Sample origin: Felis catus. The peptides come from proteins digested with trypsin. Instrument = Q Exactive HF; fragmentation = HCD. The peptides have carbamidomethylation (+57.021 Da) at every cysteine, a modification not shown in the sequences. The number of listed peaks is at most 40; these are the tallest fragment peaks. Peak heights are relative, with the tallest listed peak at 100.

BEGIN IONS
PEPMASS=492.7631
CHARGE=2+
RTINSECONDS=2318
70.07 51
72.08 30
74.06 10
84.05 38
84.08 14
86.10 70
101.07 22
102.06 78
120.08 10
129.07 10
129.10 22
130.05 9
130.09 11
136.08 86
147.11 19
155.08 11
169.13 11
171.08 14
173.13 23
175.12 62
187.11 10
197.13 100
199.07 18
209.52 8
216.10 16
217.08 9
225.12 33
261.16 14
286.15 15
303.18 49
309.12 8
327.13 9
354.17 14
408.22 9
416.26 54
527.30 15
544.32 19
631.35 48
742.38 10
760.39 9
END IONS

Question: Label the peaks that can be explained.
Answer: y1 +R 175.12, y2 +Q 303.18, y3 +L 416.26, y4 +Q 544.32, y5 +S 631.35, y6 +E 760.39, b2 +(pyro)-QL 225.12, b3 +E 354.17, y2-NH3 286.15, y4-NH3 527.30, y6-H2O 742.38, a1 84.05, a2 197.13, int. ES-H2O 199.07, int. SQ 216.10, int. ES 217.08, imm L/I 86.10, imm Q 101.07, imm E 102.06

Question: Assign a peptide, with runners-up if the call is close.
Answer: (pyro)-QLESQLQR
Assignment confidence: confident, 99%

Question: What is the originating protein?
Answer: Dystrophin (DMD, A0ABI7Z5W7), residues 3577 to 3584 (shared; other genes: 1).

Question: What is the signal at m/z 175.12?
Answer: You are looking at y1 at m/z 175.12, which corresponds to the last residue (R), charge 1+.